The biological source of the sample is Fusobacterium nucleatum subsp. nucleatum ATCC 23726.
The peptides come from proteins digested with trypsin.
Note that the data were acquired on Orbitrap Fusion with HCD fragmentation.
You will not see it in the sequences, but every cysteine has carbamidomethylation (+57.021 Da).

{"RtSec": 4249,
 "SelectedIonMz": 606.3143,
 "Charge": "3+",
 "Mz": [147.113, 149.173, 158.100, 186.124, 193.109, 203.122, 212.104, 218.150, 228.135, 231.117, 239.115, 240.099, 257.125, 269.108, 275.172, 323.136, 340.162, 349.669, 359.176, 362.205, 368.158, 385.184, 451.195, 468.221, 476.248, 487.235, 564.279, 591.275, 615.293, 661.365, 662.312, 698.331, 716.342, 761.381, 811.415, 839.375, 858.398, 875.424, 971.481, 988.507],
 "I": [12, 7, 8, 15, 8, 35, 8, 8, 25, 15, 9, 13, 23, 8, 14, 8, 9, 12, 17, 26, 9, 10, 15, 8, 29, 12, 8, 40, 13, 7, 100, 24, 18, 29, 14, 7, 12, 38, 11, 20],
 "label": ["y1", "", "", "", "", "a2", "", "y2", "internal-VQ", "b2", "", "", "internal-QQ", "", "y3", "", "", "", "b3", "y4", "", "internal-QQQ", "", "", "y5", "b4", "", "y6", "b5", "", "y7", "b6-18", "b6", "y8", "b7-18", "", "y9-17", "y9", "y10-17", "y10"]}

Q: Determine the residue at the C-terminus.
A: Lysine (K)

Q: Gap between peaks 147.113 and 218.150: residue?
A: The peaks are 71.037 apart, matching alanine (A) with residue mass 71.037.

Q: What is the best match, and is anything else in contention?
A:
1. MVQQQTILNVADNSGAK (almost certain)

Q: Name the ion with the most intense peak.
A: That peak, m/z 662.312, is y7: the last 7 residues (ADNSGAK), charge 1+.

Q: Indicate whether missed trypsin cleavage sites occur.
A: No missed sites.

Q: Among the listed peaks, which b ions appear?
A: b2, b3, b4, b5 and b6.